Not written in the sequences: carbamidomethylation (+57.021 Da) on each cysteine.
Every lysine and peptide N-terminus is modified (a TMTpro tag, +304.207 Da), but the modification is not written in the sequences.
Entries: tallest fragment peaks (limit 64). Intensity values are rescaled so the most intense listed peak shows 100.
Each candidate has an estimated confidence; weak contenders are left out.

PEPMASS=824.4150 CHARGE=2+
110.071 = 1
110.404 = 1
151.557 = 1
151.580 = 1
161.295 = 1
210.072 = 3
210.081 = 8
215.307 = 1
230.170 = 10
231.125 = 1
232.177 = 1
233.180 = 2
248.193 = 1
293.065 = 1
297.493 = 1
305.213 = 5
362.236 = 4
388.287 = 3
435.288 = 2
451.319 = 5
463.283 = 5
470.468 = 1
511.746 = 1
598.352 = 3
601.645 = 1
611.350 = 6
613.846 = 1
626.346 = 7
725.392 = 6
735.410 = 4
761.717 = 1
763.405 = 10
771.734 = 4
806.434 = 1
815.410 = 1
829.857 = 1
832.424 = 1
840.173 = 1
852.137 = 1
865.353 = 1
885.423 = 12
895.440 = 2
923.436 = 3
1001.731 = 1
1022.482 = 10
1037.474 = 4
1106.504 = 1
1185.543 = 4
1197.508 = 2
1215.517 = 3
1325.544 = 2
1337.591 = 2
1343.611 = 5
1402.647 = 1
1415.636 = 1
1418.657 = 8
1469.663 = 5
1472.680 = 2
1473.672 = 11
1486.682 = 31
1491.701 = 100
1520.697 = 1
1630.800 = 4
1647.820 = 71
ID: GTYHCNCK
Posterior probability: 0.99
Theoretical neutral mass: 1646.8154 Da | Error: +0.0 ppm | Intensity explained: 42% | Bonds covered: 7 of 7 | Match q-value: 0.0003 | Protein match: Fibrillin-1 (LOC103048648, A0A9F2WEZ4) | Location: 1853-1860 | Organism: Python bivittatus | Order not shown by the fragments: none
Matched peaks: 1647.82 (precursor), 885.42 (y4), 763.41 (b4), 1022.48 (y5), 626.35 (b3), 611.35 (y2), 725.39 (y3), 451.32 (y1), 305.21 (whole tag), 463.28 (b2), 1185.54 (y6), 735.41 (a4), 1037.47 (b6), 362.24 (b1), 598.35 (a3), 923.44 (b5), 1197.51 (b7), 895.44 (a5), 435.29 (a2), 511.75 (y5 2+), 110.07 (H immonium), 815.41 (precursor-H2O 2+)

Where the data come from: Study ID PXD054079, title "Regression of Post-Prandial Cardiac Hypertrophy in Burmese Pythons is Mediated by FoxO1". Derived from Python bivittatus. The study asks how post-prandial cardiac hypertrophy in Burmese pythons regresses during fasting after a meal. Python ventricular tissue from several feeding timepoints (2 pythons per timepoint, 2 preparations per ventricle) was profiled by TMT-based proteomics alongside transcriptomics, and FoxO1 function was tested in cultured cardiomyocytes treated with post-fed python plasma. Experimental condition: material: heart ventricle tissue; mixed: pooled feeding timepoints (TMT multiplex). Protease for the digest: trypsin. The instrument in this experiment was Q Exactive HF-X. Peaks come from MaxQuant's processed lists, in which most multiply charged fragments are given as 1+.